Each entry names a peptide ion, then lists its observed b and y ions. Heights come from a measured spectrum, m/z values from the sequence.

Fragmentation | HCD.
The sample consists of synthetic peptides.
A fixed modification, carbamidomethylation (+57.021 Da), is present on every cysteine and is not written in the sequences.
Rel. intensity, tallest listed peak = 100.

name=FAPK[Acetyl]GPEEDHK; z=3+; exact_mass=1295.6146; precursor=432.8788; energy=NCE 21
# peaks
(219.113; 15) (b_2)
(284.172; 4) (y_2)
(377.672; 2) (y_6^2)
(406.183; 2) (y_7^2)
(491.235; 2) (y_8^2)
(528.241; 2) (y_4)
(539.762; 100) (y_9^2)
(543.293; 3) (b_5)
(575.280; 8) (y_10^2)
(657.284; 1) (y_5)
(811.358; 3) (y_7)
$$$$

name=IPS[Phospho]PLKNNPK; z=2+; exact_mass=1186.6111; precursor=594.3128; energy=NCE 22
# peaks
(211.144; 6) (b_2)
(244.166; 15) (y_2)
(378.142; 30) (b_3)
(405.745; 9) (y_7^2)
(472.251; 11) (y_4)
(489.244; 100) (y_8^2)
(537.771; 93) (y_9^2)
(588.279; 8) (b_5)
(600.346; 8) (y_5)
(716.374; 6) (b_6)
(810.483; 38) (y_7)
(944.460; 13) (b_8)
(977.482; 7) (y_8)
$$$$

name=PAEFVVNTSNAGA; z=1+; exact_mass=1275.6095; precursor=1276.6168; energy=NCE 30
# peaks
(169.097; 14) (b_2)
(298.140; 66) (b_3)
(332.156; 4) (y_4)
(445.208; 100) (b_4)
(544.277; 95) (b_5)
(634.279; 4) (y_7)
(643.345; 42) (b_6)
(733.348; 5) (y_8)
(757.388; 15) (b_7)
(858.436; 11) (b_8)
(1059.510; 4) (b_10)
(1130.548; 12) (b_11)
$$$$

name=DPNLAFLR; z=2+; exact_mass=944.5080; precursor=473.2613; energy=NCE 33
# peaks
(175.119; 58) (y_1)
(213.087; 17) (b_2)
(288.203; 21) (y_2)
(327.130; 27) (b_3)
(415.748; 12) (y_7^2)
(435.271; 45) (y_3)
(440.214; 8) (b_4)
(506.309; 100) (y_4)
(619.393; 51) (y_5)
(733.436; 50) (y_6)
$$$$

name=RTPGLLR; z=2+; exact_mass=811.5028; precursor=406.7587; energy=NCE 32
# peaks
(175.119; 100) (y_1)
(258.156; 10) (b_2)
(278.184; 18) (y_5^2)
(288.203; 5) (y_2)
(319.703; 2) (b_6^2)
(412.230; 22) (b_4)
(458.309; 14) (y_4)
(525.314; 67) (b_5)
(555.361; 88) (y_5)
(638.398; 34) (b_6)
(656.409; 35) (y_6)
$$$$

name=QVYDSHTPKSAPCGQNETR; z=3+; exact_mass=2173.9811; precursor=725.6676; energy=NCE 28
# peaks
(228.134; 20) (b_2)
(276.167; 20) (y_2)
(481.211; 75) (y_8^2)
(516.730; 10) (y_9^2)
(647.311; 10) (y_5)
(672.820; 35) (y_12^2)
(704.332; 15) (y_6)
(723.344; 20) (y_13^2)
(835.389; 15) (y_15^2)
(864.363; 5) (y_7)
(892.903; 20) (y_16^2)
(961.416; 50) (y_8)
(974.434; 100) (y_17^2)
(1032.453; 10) (y_9)
(1119.485; 10) (y_10)
$$$$

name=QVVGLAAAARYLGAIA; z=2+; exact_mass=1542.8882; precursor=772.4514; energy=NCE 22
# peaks
(203.139; 16) (y_2)
(274.176; 3) (y_3)
(331.198; 12) (y_4)
(444.282; 4) (y_5)
(469.283; 3) (b_10^2)
(550.814; 4) (b_11^2)
(568.345; 8) (b_6)
(607.356; 10) (b_12^2)
(609.354; 2) (y_13^2)
(635.867; 27) (b_13^2)
(639.382; 8) (b_7)
(671.385; 100) (b_14^2)
(710.420; 7) (b_8)
(727.928; 33) (b_15^2)
(763.446; 17) (y_7)
(781.457; 3) (b_9)
(834.483; 11) (y_8)
(905.520; 12) (y_9)
(937.558; 6) (b_10)
(976.557; 16) (y_10)
(1100.621; 7) (b_11)
(1213.705; 16) (b_12)
(1270.727; 4) (b_13)
(1341.764; 20) (b_14)
$$$$

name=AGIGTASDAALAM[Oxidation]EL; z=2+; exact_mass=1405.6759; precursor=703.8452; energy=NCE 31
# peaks
(132.102; 52) (y_1)
(242.150; 38) (b_3)
(261.145; 31) (y_2)
(299.171; 19) (b_4)
(400.219; 17) (b_5)
(408.180; 100) (y_3)
(471.256; 21) (b_6)
(479.217; 40) (y_4)
(592.301; 10) (y_5)
(673.315; 17) (b_8)
(744.352; 31) (b_9)
(815.389; 75) (b_10)
(928.473; 54) (b_11)
(999.511; 46) (b_12)
(1146.546; 17) (b_13)
(1275.589; 15) (b_14)
$$$$

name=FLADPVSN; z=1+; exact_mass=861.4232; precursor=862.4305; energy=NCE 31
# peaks
(220.093; 37) (y_2)
(261.160; 57) (b_2)
(332.197; 9) (b_3)
(416.214; 100) (y_4)
(447.224; 34) (b_4)
(531.241; 16) (y_5)
(544.277; 17) (b_5)
(643.345; 21) (b_6)
(730.377; 12) (b_7)
$$$$

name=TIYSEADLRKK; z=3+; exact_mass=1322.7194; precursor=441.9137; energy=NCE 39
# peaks
(147.113; 13) (y_1)
(215.139; 17) (b_2)
(272.700; 7) (y_4^2)
(275.208; 7) (y_2)
(330.214; 2) (y_5^2)
(365.732; 7) (y_6^2)
(430.253; 6) (y_7^2)
(431.309; 9) (y_3)
(473.769; 17) (y_8^2)
(544.393; 100) (y_4)
(555.301; 6) (y_9^2)
(659.420; 30) (y_5)
(730.457; 46) (y_6)
(859.500; 33) (y_7)
(946.532; 50) (y_8)
$$$$

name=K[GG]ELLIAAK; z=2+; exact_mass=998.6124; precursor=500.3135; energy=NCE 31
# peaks
(147.113; 51) (y_1)
(218.150; 41) (y_2)
(289.187; 72) (y_3)
(356.224; 6) (b_5^2)
(372.188; 17) (b_2)
(391.742; 1) (b_6^2)
(402.271; 34) (y_4)
(427.261; 3) (b_7^2)
(485.272; 16) (b_3)
(515.355; 33) (y_5)
(598.356; 21) (b_4)
(628.439; 100) (y_6)
(711.440; 21) (b_5)
(757.482; 56) (y_7)
(782.477; 16) (b_6)
(853.514; 10) (b_7)
$$$$